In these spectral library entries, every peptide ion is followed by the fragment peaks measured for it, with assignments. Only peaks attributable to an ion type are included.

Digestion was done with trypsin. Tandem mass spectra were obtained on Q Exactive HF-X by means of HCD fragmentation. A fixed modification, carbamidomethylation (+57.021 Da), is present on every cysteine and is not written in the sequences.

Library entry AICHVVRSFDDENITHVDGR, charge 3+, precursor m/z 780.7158
120.082|5%(immonium F) 175.121|6%(y1) 216.101|5%(int. EN-28) 231.064|4%(int. DD) 232.143|90%(y2)
244.096|9%(int. EN) 245.080|11%(int. DE) 347.172|39%(y3) 359.124|7%(int. DEN) 360.108|7%(int. DDE)
446.240|30%(y4) 456.245|13%(y8^2+) 511.761|10%(y9-18^2+) 512.256|7%(y9-17^2+) 520.766|20%(y9^2+)
578.280|20%(y10^2+) 583.302|56%(y5) 666.346|4%(y6-18) 684.352|100%(y6) 797.438|25%(y7)
911.479|23%(y8) 1040.524|4%(y9)
Chance of being right: 99%

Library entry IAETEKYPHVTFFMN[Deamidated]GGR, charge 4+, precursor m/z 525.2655
104.055|35%(immonium M) 120.083|88%(immonium F) 136.077|4%(immonium Y) 157.136|14%(a2) 158.095|5%(y1-17)
175.122|21%(y1) 185.131|18%(b2) 202.602|4%(y4^2+) 268.122|5%(y5^2+) 289.166|39%(y3)
314.176|5%(b3) 387.166|13%(y4-17) 404.194|100%(y4) 584.810|10%(b10^2+) 626.330|24%(b11-18^2+)
635.335|19%(b11^2+) 699.865|15%(b12-18^2+) 708.871|12%(b12^2+) 782.406|6%(b13^2+)
Chance of being right: 99%

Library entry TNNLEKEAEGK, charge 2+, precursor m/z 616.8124
129.104|47%(y1-18) 130.088|13%(y1-17) 147.115|29%(y1) 186.126|13%(y2-18) 187.110|14%(y2-17)
199.074|8%(b2-17) 204.137|100%(y2) 216.101|50%(b2) 315.172|10%(y3-18) 330.145|25%(b3)
333.182|8%(y3) 404.222|13%(y4) 443.232|9%(b4) 533.262|18%(y5) 566.298|20%(y10^2+)
607.813|24%(precursor-18^2+) 608.307|35%(precursor-17^2+) 661.360|19%(y6) 790.405|31%(y7) 903.490|21%(y8)
1017.533|25%(y9) 1029.491|15%(b9)
Chance of being right: 90%

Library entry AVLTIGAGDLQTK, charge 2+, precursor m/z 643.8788
101.073|25%(immonium Q) 129.104|35%(y1-18) 143.120|32%(a2) 147.115|34%(y1) 171.115|44%(b2)
242.152|13%(int. IGA) 284.202|20%(b3) 367.239|49%(b4-18) 385.250|28%(b4) 480.324|14%(b5-18)
661.363|24%(y6) 789.421|100%(y8) 902.509|33%(y9) 1003.552|29%(y10)
Chance of being right: 99%

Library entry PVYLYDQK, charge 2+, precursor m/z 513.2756
101.073|3%(immonium Q) 129.104|14%(y1-18) 130.088|4%(y1-17) 136.077|11%(immonium Y) 147.115|7%(y1)
169.136|100%(a2) 197.131|42%(b2) 235.147|2%(int. VY-28) 244.096|2%(int. DQ) 249.163|9%(int. YL-28)
257.164|14%(y2-18) 258.148|25%(y2-17) 263.142|3%(int. VY) 275.175|22%(y2) 277.158|12%(int. YL)
279.101|3%(int. YD) 360.196|19%(b3) 373.176|2%(y3-17) 376.228|2%(int. VYL) 390.203|13%(y3)
392.187|3%(int. LYD) 407.161|5%(int. YDQ) 440.223|2%(int. YLY) 445.286|4%(a4) 473.283|5%(b4)
520.249|2%(int. LYDQ) 536.243|2%(y4-17) 553.269|20%(y4) 555.252|6%(int. YLYD) 636.350|1%(b5)
666.355|15%(y5) 751.376|3%(b6) 811.407|1%(y6-18) 812.397|2%(y6-17) 829.419|50%(y6)
928.488|15%(y7)
Chance of being right: 99%